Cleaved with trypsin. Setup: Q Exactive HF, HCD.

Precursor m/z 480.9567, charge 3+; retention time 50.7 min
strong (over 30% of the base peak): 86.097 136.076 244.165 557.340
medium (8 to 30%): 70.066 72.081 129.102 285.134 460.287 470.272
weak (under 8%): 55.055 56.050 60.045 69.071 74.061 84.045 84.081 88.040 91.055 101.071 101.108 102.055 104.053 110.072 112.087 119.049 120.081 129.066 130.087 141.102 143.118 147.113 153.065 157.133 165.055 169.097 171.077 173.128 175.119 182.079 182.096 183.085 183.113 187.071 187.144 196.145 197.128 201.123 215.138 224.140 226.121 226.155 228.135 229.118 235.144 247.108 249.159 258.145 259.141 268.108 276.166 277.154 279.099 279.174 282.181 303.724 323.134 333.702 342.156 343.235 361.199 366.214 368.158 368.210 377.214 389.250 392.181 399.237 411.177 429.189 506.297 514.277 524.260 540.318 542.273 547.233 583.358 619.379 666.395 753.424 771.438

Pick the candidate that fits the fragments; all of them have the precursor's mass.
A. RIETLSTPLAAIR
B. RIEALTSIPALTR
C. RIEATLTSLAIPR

B, peptide RIEALTSIPALTR.

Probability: 99%
Peak assignments: S immonium = 60.045; P immonium = 70.066; T immonium = 74.061; E-H2O immonium = 84.045; L/I immonium = 86.097; E immonium = 102.055; R-NH3 immonium = 112.087; internal PA-CO = 141.102; internal PA = 169.097; internal SI-CO = 173.128; y1 = 175.119; internal SI-H2O = 183.113; internal LT-CO = 187.144; internal LT-H2O = 197.128; internal SI = 201.123; internal LT = 215.138; y2-NH3 = 259.141; y2 = 276.166; y5++ = 279.174; internal IPA = 282.181; b6-H2O++ = 333.702; b7-H2O++ = 377.214; y3 = 389.250; b3 = 399.237; y4 = 460.287; b4 = 470.272; y5-NH3 = 540.318; y5 = 557.340; b5 = 583.358; b6-H2O = 666.395; b7-H2O = 753.424; b7 = 771.438